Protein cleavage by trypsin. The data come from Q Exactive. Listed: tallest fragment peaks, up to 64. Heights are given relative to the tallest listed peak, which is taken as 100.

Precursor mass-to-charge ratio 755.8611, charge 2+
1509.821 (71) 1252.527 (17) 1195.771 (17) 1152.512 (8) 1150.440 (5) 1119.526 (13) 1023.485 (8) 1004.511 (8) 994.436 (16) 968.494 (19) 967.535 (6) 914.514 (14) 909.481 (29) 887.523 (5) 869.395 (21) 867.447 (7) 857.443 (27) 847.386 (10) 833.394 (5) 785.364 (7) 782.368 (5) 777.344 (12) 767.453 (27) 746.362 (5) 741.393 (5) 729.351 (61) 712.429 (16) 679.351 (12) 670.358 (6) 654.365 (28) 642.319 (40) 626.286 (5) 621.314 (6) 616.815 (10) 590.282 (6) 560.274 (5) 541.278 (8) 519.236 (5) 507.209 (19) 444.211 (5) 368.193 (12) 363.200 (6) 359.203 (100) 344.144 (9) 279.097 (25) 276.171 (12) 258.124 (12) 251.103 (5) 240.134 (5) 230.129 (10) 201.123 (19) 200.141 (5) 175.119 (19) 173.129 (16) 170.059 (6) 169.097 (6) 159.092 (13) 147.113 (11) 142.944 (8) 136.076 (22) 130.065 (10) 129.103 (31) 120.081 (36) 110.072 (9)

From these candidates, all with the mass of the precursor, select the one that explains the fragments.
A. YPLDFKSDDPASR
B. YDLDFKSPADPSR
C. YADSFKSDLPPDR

Candidate B: YDLDFKSPADPSR.

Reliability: 0.99
Assigned peaks:
120.081  imm. F
136.076  imm. Y
169.097  internal PA
175.119  y1
251.103  a2
276.171  internal FK
279.097  b2
344.144  internal DLD
359.203  y3
363.200  internal FKS
507.209  b4
560.274  y10 2+
616.815  y11 2+
642.319  y6
729.351  y7
782.368  b6
857.443  y8
869.395  b7
1004.511  y9
1119.526  y10
1152.512  b10
Further peaks fit a co-eluting peptide: ARQNALLFAEEEDGEAGAEDK, 3+, precursor 755.02. Ions: y1 147.113, y5 519.236, b6 654.365, b7 767.453, b8 914.514